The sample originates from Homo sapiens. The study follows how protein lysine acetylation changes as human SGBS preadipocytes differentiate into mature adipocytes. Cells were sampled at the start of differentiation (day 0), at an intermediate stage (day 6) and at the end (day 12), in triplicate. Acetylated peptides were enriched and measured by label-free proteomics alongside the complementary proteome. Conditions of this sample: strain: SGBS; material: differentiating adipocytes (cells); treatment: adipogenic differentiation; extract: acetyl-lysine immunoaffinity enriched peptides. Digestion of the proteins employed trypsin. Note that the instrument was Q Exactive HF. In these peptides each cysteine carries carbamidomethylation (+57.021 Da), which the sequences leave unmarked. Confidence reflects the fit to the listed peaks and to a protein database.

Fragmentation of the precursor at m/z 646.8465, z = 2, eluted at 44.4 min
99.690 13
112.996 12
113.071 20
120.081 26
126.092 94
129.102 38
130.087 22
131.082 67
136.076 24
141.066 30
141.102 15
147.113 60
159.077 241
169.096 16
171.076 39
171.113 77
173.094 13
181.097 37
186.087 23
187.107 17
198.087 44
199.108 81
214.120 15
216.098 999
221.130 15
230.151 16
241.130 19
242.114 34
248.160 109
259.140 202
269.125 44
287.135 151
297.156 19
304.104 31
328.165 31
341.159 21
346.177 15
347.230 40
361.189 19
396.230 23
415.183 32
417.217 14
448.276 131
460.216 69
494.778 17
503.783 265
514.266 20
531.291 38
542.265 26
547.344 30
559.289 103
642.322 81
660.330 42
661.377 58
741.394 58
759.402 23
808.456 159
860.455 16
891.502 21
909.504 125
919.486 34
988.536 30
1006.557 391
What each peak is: 120.08 (F immonium) | 129.10 (y(1)-18) | 130.09 (y(1)-17) | 131.08 (a(2)) | 141.07 (b(2)-18) | 141.10 (internal AP-28) | 147.11 (y(1)) | 159.08 (b(2)) | 169.10 (internal AP) | 171.11 (internal PT-28) | 181.10 (internal PT-18) | 186.09 (internal GGA) | 198.09 (b(3)-18) | 199.11 (internal PT) | 214.12 (internal NV) | 216.10 (b(3)) | 230.15 (y(2)-18) | 248.16 (y(2)) | 259.14 (a(4)) | 269.13 (b(4)-18) | 287.14 (b(4)) | 328.17 (internal PTF-18) | 346.18 (internal PTF) | 347.23 (y(3)) | 361.19 (internal FNV) | 417.22 (internal APTF) | 448.28 (y(4)) | 460.22 (internal PTFN) | 494.78 (y(9)-18^2) | 503.78 (y(9)^2) | 547.34 (y(5)) | 559.29 (internal PTFNV) | 660.33 (internal PTFNVT) | 808.46 (y(7)) | 909.50 (y(8)) | 1006.56 (y(9))
First choice: TGGAPTFNVTVTK, confident, 99%
Molecular formula: C57H93N15O19 | Calculated mass: 1291.6772 Da | Precursor error: +1.0 ppm | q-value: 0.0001 | Taxon: Homo sapiens | Neutral mass: 1291.678 Da